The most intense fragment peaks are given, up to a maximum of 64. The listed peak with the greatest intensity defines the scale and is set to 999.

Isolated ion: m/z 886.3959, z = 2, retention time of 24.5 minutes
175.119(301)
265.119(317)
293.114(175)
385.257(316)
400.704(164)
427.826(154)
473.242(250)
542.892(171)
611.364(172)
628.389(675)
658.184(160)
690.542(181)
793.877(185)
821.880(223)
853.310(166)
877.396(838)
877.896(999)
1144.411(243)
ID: EYFGSGGESDDSRPIR
Conf.: fairly high
Mods: none
Formula: C74H110N22O29
Error: -2.1 ppm
Explained intensity: 79%
Bond coverage: 6 of 15
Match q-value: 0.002
Protein: N-acetylmuramoyl-L-alanine amidase (Fjoh_4585, A5FB32)
Location: 254-269
Protein's organism: Flavobacterium johnsoniae
Peak assignments: y1 175.119; y3 385.257; y5 628.389; y8^2 473.242; y15^2 821.880; b2 293.114; b11 1144.411; y5-NH3 611.364; a2 265.119; prec-H2O^2 877.396; prec-NH3^2 877.896

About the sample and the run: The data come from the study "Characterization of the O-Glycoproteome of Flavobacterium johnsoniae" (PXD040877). Sampled organism(s): Flavobacterium johnsoniae UW101. Experimental condition: strain: UW101; extract: SDS-PAGE gel bands, trypsin digest. The sample was digested using trypsin. MS used: Orbitrap Fusion Lumos.